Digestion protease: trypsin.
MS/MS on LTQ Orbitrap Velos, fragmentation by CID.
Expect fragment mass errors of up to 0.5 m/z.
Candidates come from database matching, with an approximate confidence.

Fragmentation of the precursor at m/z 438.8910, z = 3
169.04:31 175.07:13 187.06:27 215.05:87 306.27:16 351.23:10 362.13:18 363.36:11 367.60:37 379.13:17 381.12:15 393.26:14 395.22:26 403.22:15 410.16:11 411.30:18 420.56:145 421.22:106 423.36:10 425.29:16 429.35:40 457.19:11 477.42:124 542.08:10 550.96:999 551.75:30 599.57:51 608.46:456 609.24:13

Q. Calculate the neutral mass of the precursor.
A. First m/z − 1.00728, then × 3: 1313.651 Da.

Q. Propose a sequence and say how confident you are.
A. VDFINDWIHR (high)

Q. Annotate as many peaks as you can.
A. y8^2 (550.96); y9^2 (608.46); y6^2 (420.56); y7^2 (477.42); b2 (215.05); y8^3 (367.60); a2 (187.06)

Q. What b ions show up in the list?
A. b2.

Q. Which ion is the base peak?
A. m/z 550.96: y8^2, the last 8 residues (FINDWIHR), charge 2+.

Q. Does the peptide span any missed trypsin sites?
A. No missed cleavages.